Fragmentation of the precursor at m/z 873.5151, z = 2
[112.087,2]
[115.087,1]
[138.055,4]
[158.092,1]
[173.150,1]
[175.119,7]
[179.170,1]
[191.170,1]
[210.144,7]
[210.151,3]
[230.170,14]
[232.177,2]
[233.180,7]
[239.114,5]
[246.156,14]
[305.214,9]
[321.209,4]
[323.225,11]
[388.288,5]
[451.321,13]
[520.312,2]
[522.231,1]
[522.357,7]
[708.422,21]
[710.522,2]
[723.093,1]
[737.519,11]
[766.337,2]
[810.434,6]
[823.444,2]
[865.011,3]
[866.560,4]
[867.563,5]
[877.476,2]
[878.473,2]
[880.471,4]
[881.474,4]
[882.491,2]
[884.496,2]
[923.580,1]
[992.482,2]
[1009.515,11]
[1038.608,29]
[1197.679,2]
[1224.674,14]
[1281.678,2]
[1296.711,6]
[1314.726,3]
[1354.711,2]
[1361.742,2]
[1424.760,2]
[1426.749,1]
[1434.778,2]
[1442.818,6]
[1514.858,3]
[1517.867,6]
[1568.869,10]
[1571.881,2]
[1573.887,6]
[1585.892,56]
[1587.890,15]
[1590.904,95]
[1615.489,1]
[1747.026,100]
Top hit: (tmtpro)-K(tmtpro)EGDGEAK(tmtpro), 0.99
Molecular formula: C57[13C]21H131N13[15N]6O24; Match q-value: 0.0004; From protein: Succinyl-CoA:3-ketoacid coenzyme A transferase 1, mitochondrial (OXCT1, P55809); Location: 286-293; Residues whose order the peaks leave open: G5-E6
Matched peaks:
1038.608  b4+
708.422  y4+
1224.674  b6+
451.321  y1+
737.519  b1+
1009.515  y7+
305.214  whole tag
522.357  y2+
867.563  b2+ iso1
866.560  b2+
881.474  y6+ iso1
880.471  y6+
992.482  y7-NH3+
823.444  y5+
923.580  b3+

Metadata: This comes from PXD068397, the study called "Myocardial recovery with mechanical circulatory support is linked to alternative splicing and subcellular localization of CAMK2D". Taxon: Homo sapiens. Enzymatic digestion was performed using trypsin. Analysis was carried out on Q Exactive HF-X. The peak lists were processed by MaxQuant, which moves fragments of known charge to their 1+ m/z.